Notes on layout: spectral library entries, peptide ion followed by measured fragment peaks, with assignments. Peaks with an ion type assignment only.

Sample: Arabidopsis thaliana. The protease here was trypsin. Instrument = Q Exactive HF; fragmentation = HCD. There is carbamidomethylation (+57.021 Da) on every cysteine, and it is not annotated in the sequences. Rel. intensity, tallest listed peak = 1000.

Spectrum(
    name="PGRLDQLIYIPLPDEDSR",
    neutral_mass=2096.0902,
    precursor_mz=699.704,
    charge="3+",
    peaks=[
    (136.076, 290, "Y immonium"),
    (183.149, 160, "int. IP-CO"),
    (211.144, 102, "int. IP"),
    (262.151, 174, "y2+"),
    (334.180, 49, "b6++"),
    (359.654, 97, "y6++"),
    (390.722, 253, "b7++"),
    (447.265, 291, "b8++"),
    (464.724, 103, "y8++"),
    (506.219, 57, "y4+"),
    (528.797, 222, "b9++"),
    (667.346, 45, "b6+"),
    (718.301, 376, "y6+"),
    (780.438, 194, "b7+"),
    (831.387, 44, "y7+"),
    (893.520, 265, "b8+"),
    (928.438, 1000, "y8+"),
    (1041.523, 51, "y9+"),
    (1056.584, 294, "b9+"),
    (1141.667, 42, "a10+"),
    (1169.666, 154, "b10+"),
    (1204.580, 72, "y10+")
]
)
Estimated probability: 99%